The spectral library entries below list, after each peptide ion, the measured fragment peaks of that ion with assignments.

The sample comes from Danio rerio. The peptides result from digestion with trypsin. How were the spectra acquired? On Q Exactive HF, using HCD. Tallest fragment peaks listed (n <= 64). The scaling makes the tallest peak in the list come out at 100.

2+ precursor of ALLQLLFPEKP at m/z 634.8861
110.072 [65] | 116.071 [21] (y1) | 120.081 [88] (immonium F) | 129.067 [17] | 129.103 [86] |
130.087 [18] | 132.103 [32] | 133.043 [17] | 136.076 [100] | 143.119 [16] |
144.066 [70] | 147.113 [28] | 157.134 [44] (a2) | 159.092 [36] | 171.077 [18] |
173.129 [56] | 175.119 [47] | 184.074 [36] | 185.129 [51] (b2) | 187.145 [15] |
189.087 [84] | 199.072 [47] | 199.182 [25] | 201.088 [22] | 201.123 [39] |
213.088 [16] | 213.141 [29] | 213.166 [23] | 215.140 [20] | 217.082 [36] |
223.109 [38] | 227.104 [30] | 235.108 [24] | 242.151 [31] | 244.166 [17] (y2) |
251.103 [21] | 261.973 [18] | 268.094 [19] | 286.105 [47] | 288.204 [19] |
298.213 [18] (b3) | 314.172 [18] | 355.197 [52] (y3-H2O) | 470.265 [46] (y4) | 476.282 [39] |
487.275 [15] | 504.789 [19] | 561.331 [22] | 587.368 [22] | 617.330 [36] (y5) |
682.396 [19] | 686.434 [18] | 702.854 [56] | 717.912 [46] | 745.405 [17] |
759.393 [37] | 785.443 [17] | 814.497 [80] | 842.963 [16] | 843.484 [28] |
951.557 [25] | 1008.581 [95] (b9-NH3) | 1121.651 [22] | 1234.734 [15]
How sure: confident, 99%

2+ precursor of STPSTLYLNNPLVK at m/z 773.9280
110.072 [34] | 116.071 [11] | 120.081 [33] | 129.103 [58] (y1-H2O) | 130.087 [23] (y1-NH3) |
136.076 [19] (immonium Y) | 143.082 [14] | 147.113 [37] (y1) | 157.098 [16] | 159.092 [20] |
161.093 [12] (a2) | 171.113 [12] | 175.120 [16] | 183.150 [20] | 185.093 [21] |
185.165 [40] | 189.088 [18] (b2) | 201.124 [11] | 204.135 [15] | 213.033 [47] |
213.160 [27] | 215.140 [14] | 228.135 [11] | 229.119 [12] | 232.142 [13] |
246.182 [11] (y2) | 251.152 [19] | 268.130 [26] (b3-H2O) | 286.141 [26] (b3) | 312.182 [13] |
328.188 [39] | 456.320 [22] (y4) | 519.248 [12] | 534.289 [11] | 572.306 [24] |
584.308 [25] | 665.348 [11] | 679.888 [49] (y12 2+) | 684.406 [33] (y6) | 716.364 [11] |
716.870 [66] | 719.379 [12] | 721.362 [11] | 728.358 [13] | 763.407 [16] |
764.413 [17] | 797.490 [46] (y7) | 904.457 [15] | 907.540 [26] | 960.558 [100] (y8) |
1000.525 [12] | 1001.519 [18] | 1019.477 [13] | 1030.604 [13] | 1039.523 [11] |
1073.662 [32] | 1106.521 [32] | 1134.523 [11] | 1174.686 [25] (y10) | 1219.582 [18] |
1261.714 [17] (y11) | 1334.641 [39] | 1335.663 [36] | 1358.760 [19] (y12)
How sure: confident, 99%

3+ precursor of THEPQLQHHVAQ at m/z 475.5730
110.072 [31] (immonium H) | 120.082 [6] | 129.103 [22] | 130.050 [27] (y1-NH3) | 130.087 [6] |
136.076 [29] | 145.098 [12] | 147.077 [33] (y1) | 147.113 [23] | 167.094 [5] |
173.093 [12] | 175.119 [13] | 187.144 [8] | 195.089 [10] | 197.129 [7] |
201.087 [8] (y2-NH3) | 202.087 [7] | 213.508 [7] | 215.140 [12] | 218.114 [12] (y2) |
218.150 [10] | 226.156 [7] | 239.115 [30] (b2) | 244.166 [55] | 247.108 [65] |
258.145 [9] | 260.198 [9] | 265.119 [62] | 275.101 [11] | 293.114 [6] |
330.178 [13] | 341.183 [8] | 358.143 [13] | 358.211 [27] | 363.682 [5] |
368.158 [28] (b3) | 374.211 [6] | 376.151 [21] | 401.184 [25] | 413.215 [5] |
416.181 [5] | 429.177 [12] | 443.753 [8] | 449.211 [5] | 458.215 [25] |
459.237 [36] | 467.218 [6] | 469.242 [14] | 487.253 [63] | 504.246 [6] |
540.773 [13] | 554.770 [23] (b9 2+) | 558.291 [85] | 584.301 [5] | 590.306 [5] |
591.299 [6] (y5) | 593.271 [8] (b5) | 604.310 [8] | 655.323 [5] | 659.338 [100] |
737.360 [6] | 822.397 [5] | 911.485 [6] | 971.472 [8] (b8)
How sure: confident, 99%

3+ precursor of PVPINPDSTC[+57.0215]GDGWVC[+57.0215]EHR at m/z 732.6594
120.081 [27] | 129.103 [14] | 136.076 [14] | 137.775 [9] | 144.081 [11] |
147.114 [14] | 159.092 [22] (immonium W) | 169.134 [79] (a2) | 170.317 [10] | 175.120 [28] (y1) |
183.149 [53] | 187.147 [10] | 197.129 [25] (b2) | 201.123 [12] | 207.917 [11] |
211.144 [31] | 229.118 [24] | 231.113 [20] | 244.163 [13] | 249.125 [72] |
259.108 [17] | 262.143 [11] | 277.120 [48] | 301.450 [19] | 312.177 [16] (y2) |
325.187 [44] (int(PIN)) | 349.172 [16] | 372.192 [19] | 377.181 [12] | 405.540 [10] |
441.215 [17] (y3) | 477.230 [23] | 487.221 [41] | 516.107 [12] | 558.257 [12] |
576.284 [11] | 592.257 [33] | 601.248 [22] (y4) | 663.299 [60] | 667.613 [13] |
700.324 [20] (y5) | 776.380 [35] | 785.363 [13] | 791.372 [14] | 792.385 [17] |
838.336 [34] (y14 2+) | 890.423 [43] | 895.357 [25] (y15 2+) | 943.411 [18] (y7) | 961.459 [41] |
1000.420 [21] (y17 2+) | 1000.909 [16] | 1059.450 [12] | 1076.486 [100] | 1115.475 [17] (y9) |
1134.581 [16] | 1189.574 [54]
How sure: confident, 99%